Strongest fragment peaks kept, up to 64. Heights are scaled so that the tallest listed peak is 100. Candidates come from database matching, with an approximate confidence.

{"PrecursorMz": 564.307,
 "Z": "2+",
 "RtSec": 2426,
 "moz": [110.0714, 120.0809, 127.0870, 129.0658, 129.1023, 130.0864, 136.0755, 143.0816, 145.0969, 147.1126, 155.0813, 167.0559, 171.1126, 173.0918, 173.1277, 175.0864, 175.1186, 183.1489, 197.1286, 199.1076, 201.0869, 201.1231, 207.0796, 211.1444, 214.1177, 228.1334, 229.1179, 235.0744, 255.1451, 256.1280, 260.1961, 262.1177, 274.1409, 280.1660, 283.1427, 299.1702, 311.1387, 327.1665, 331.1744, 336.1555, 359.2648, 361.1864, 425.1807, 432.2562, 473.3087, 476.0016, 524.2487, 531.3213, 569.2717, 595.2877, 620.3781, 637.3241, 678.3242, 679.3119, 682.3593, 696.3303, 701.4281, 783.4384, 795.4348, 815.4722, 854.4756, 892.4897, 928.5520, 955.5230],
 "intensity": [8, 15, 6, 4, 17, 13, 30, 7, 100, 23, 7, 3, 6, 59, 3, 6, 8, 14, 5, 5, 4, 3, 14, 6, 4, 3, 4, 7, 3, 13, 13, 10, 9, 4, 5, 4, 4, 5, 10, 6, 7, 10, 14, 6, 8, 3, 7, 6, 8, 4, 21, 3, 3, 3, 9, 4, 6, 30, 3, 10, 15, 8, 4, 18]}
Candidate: TATAYFNVLK
Match confidence: very strong
Molecular formula: C53H82N12O15; Theoretical neutral mass: 1126.6023 Da; Bonds covered: 8 of 9; Observed mass: 1126.599 Da; Residues the ladder does not order: T1-A2
Fragment ions:
ion	m/z
y1	147.1126
y2	260.1961
y3	359.2648
y4	473.3087
y5	620.3781
y6	783.4384
y7	854.4756
y8	955.5230
b2	173.0918
b3	274.1409
y1-H2O	129.1023
y1-NH3	130.0864
b2-H2O	155.0813
b3-H2O	256.1280
b4-H2O	327.1665
a2	145.0969
internal NV	214.1177
internal FN	262.1177
internal YF-CO	283.1427
internal YF	311.1387
internal TAY	336.1555
internal FNV	361.1864
internal YFN	425.1807
internal YFNV	524.2487
imm. F	120.0809
imm. Y	136.0755

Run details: Protease for the digest: trypsin. Instrument used: Q Exactive. Fragmentation used: HCD.